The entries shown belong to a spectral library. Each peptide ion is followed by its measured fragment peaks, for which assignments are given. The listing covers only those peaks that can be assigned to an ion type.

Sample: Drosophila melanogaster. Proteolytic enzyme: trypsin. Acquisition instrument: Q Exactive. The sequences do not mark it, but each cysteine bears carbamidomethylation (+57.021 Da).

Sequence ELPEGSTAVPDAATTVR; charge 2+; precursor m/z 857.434
175.119 = 0.02 y_1
199.107 = 0.04 int(PE-CO)
215.138 = 0.05 a_2
227.102 = 0.09 int(PE)
243.134 = 0.01 b_2
284.122 = 0.09 int(PEG)
371.156 = 0.04 int(PEGS)
543.237 = 0.06 int(PEGSTA)
614.310 = 0.02 y_13-H2O++
618.353 = 0.07 y_6
830.434 = 1.00 y_8
929.501 = 0.18 y_9
1000.537 = 0.15 y_10
1101.581 = 0.10 y_11
1188.612 = 0.02 y_12
1245.629 = 0.13 y_13
1471.732 = 0.36 y_15
Match probability: 0.99

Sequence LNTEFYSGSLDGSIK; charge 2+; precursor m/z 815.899
120.081 = 0.42 Imm-F
129.102 = 0.23 y_1-H2O
130.086 = 0.09 y_1-NH3
136.076 = 0.24 Imm-Y
147.113 = 0.22 y_1
228.135 = 0.44 b_2
311.171 = 0.29 b_3-H2O
329.183 = 0.14 b_3
347.230 = 0.10 y_3
404.249 = 0.33 y_4
519.280 = 0.09 y_5
776.414 = 0.29 y_8
863.444 = 1.00 y_9
1026.516 = 0.66 y_10
1173.593 = 0.45 y_11
Match probability: 0.99

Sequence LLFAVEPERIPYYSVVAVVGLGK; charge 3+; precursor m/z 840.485
120.081 = 0.19 Imm-F
129.103 = 0.05 y_1-H2O
130.087 = 0.04 y_1-NH3
136.076 = 0.08 Imm-Y
147.113 = 0.05 y_1
171.113 = 0.04 int(AV)
191.118 = 0.04 int(FA-CO)
199.181 = 0.37 a_2
204.135 = 0.11 y_2
219.113 = 0.11 int(FA)
227.176 = 0.35 b_2
233.128 = 0.04 int(PY-CO)
261.124 = 0.03 int(PY)
317.219 = 0.08 y_3
318.182 = 0.06 int(FAV)
332.198 = 0.07 int(LFA)
374.242 = 0.40 b_3
431.267 = 0.06 int(LFAV)
445.281 = 0.12 b_4
473.309 = 0.18 y_5
572.377 = 0.09 y_6
643.414 = 0.18 y_7
673.388 = 0.04 b_6
742.482 = 0.21 y_8
924.026 = 0.10 y_17++
928.582 = 0.09 y_10
988.546 = 0.04 y_18++
1038.082 = 0.09 y_19++
1073.600 = 0.06 b_19++
1091.654 = 0.05 y_11
1147.134 = 0.27 y_21++
1168.676 = 0.07 b_10
1351.753 = 0.05 y_13
1847.045 = 1.00 y_17
1958.071 = 0.11 y_18-H2O
1976.083 = 0.61 y_18
2075.156 = 0.50 y_19
2146.193 = 0.43 b_19
Match probability: 0.90

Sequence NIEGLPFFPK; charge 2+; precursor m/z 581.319
120.080 = 0.07 Imm-F
129.102 = 0.05 y_1-H2O
147.113 = 0.05 y_1
200.139 = 1.00 a_2
211.108 = 0.03 b_2-NH3
217.134 = 0.10 int(PF-CO)
226.155 = 0.03 y_2-H2O
228.135 = 0.16 b_2
244.166 = 0.24 y_2
245.128 = 0.13 int(PF)
300.156 = 0.02 int(IEG)
357.177 = 0.02 b_3
391.233 = 0.09 y_3
392.196 = 0.06 int(PFF)
635.355 = 0.31 y_5
805.464 = 0.19 y_7
934.501 = 0.42 y_8
Match probability: 0.99